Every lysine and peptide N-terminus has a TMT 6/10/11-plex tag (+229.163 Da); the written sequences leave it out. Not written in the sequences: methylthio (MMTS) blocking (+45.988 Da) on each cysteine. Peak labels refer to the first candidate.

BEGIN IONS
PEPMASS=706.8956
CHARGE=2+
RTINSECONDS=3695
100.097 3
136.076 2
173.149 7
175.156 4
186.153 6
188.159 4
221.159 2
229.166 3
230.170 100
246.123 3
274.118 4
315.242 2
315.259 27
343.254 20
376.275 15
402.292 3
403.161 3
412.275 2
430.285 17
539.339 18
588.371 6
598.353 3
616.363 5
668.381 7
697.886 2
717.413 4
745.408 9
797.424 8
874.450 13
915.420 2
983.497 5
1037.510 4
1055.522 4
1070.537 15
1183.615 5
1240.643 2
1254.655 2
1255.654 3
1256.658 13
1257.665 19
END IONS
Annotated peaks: y1 at 376.275, y2 at 539.339, y3 at 668.381, y4 at 797.424, y5 at 983.497, y6 at 1070.537, b1 at 343.254, b2 at 430.285, b3 at 616.363, b4 at 745.408, b5 at 874.450, b6 at 1037.510, b2-H2O at 412.275, b3-H2O at 598.353, a1 at 315.259, a2 at 402.292, a3 at 588.371, a4 at 717.413, p-H2O++ at 697.886, internal SW-CO at 246.123, internal SW at 274.118, internal SWE at 403.161, imm Y at 136.076, cleaved tag at 230.170
Plausible peptides:
* ISWEEYK - 99%
PTMs: only the fixed ones | Bonds covered: 6 of 6 | Source protein: Reticulocalbin-3 (RCN1, A0A5F9D9P7) | Protein positions: 165-171 | Organism: Oryctolagus cuniculus | Residues whose order the peaks leave open: none

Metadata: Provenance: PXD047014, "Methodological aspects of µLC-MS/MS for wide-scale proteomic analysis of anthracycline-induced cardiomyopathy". This sample is of Oryctolagus cuniculus origin. Experimental condition: strain: New Zealand White; material: left ventricular myocardium; tmt channels: daunorubicin-treated and saline control, 3 animals each. Protease for the digest: trypsin. The peptide ions were fragmented by HCD; the mass spectrometer was Q Exactive.